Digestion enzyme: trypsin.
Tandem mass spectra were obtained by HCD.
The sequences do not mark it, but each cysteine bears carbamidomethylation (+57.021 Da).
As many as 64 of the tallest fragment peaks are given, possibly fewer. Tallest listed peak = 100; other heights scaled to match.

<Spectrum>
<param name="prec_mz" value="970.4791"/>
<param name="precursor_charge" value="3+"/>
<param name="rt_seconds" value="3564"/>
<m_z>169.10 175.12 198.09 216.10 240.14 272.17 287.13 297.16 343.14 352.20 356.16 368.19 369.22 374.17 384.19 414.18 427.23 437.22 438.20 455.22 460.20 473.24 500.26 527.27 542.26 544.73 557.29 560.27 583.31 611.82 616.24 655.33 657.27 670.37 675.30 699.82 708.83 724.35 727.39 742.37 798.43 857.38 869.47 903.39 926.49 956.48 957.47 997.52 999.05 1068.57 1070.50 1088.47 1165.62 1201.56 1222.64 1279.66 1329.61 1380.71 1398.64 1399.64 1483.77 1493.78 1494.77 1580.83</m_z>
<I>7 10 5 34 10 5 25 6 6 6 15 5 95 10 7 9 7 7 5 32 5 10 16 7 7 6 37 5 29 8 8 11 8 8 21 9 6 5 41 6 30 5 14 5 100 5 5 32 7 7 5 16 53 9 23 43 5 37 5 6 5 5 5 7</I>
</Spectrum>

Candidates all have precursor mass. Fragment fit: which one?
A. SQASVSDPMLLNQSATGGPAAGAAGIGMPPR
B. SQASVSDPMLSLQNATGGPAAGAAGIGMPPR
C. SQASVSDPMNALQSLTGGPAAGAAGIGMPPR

It is C, SQASVSDPMNALQSLTGGPAAGAAGIGMPPR.

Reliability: secure
Interpreted peaks: int. PA = 169.10, y1 = 175.12, b2-18 = 198.09, b2 = 216.10, int. PAA = 240.14, y2 = 272.17, b3 = 287.13, int. GPAA = 297.16, int. PMN = 343.14, y3-17 = 352.20, b4-18 = 356.16, int. PAAGA = 368.19, y3 = 369.22, b4 = 374.17, int. PMNA = 414.18, int. NALQ = 427.23, b5-18 = 455.22, b5 = 473.24, y4 = 500.26, int. PMNAL = 527.27, b6-18 = 542.26, y5 = 557.29, b6 = 560.27, y13^2 = 583.31, y14^2 = 611.82, int. PMNALQ = 655.33, y6 = 670.37, b7 = 675.30, y7 = 727.39, y8 = 798.43, y9 = 869.47, b9 = 903.39, y10 = 926.49, y11 = 997.52, y12 = 1068.57, b11 = 1088.47, y13 = 1165.62, b12 = 1201.56, y14 = 1222.64, y15 = 1279.66, b13 = 1329.61, y16 = 1380.71, b14-18 = 1398.64, b14-18 isotope = 1399.64, y18 = 1580.83